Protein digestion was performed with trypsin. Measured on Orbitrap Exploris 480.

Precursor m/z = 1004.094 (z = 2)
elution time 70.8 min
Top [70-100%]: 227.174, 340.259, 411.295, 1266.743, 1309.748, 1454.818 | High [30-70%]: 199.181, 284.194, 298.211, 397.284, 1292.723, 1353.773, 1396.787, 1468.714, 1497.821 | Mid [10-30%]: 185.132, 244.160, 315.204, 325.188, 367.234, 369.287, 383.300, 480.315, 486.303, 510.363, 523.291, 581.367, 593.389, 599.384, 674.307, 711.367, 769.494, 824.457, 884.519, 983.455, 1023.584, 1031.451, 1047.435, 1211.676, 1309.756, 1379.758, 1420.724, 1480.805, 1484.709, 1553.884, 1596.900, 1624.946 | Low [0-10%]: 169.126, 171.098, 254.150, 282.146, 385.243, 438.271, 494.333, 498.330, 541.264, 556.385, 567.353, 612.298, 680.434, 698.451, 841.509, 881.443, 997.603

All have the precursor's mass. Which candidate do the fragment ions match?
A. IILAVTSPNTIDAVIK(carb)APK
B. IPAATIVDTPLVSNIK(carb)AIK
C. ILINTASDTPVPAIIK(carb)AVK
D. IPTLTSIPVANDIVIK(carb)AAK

A

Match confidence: fairly confident
Interpreted peaks: a2 = 199.181; b2 = 227.174; internal ILA = 298.211; y3 = 315.204; b3 = 340.259; a4 = 383.300; internal LAVT = 385.243; b4 = 411.295; y4 = 486.303; b5 = 510.363; internal PNTID = 541.264; y5 = 599.384; internal PNTIDA = 612.298; b7-18 = 680.434; b7 = 698.451; y7 = 769.494; y8 = 884.519; y9 = 997.603; b13-17 = 1292.723; b13 = 1309.748; y13-17 = 1379.758; y13 = 1396.787; y14-17 = 1480.805; y14 = 1497.821; y15 = 1596.900